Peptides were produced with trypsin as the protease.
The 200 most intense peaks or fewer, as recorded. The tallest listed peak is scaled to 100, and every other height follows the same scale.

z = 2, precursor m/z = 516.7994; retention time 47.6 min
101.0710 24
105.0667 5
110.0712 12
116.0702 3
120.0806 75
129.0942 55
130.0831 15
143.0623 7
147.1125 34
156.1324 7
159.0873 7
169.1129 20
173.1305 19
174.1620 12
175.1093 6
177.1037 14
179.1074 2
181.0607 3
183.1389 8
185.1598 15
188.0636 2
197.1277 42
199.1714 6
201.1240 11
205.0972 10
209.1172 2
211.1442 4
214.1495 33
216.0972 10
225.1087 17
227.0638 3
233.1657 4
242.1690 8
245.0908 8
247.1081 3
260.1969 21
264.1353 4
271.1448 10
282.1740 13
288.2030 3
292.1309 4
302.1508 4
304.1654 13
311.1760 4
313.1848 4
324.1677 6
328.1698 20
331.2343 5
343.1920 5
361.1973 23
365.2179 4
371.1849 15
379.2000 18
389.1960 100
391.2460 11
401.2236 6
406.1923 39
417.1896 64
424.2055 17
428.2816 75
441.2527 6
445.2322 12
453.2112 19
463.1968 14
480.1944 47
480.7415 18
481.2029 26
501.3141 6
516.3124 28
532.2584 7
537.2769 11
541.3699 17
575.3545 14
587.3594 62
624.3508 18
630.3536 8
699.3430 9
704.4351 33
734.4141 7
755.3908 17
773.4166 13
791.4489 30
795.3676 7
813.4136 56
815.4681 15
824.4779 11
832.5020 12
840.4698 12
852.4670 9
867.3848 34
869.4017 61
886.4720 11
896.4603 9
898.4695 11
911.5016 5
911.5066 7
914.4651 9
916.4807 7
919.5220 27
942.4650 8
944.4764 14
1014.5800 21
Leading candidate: QIGFPVMIK
Estimated confidence: 0.95
Modifications: none | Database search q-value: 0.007
Peak annotations: 101.07 a1, 120.08 immonium F, 147.11 y1, 260.20 y2, 587.36 y5, 624.35 b6-H2O, 755.39 b7-H2O, 791.45 y7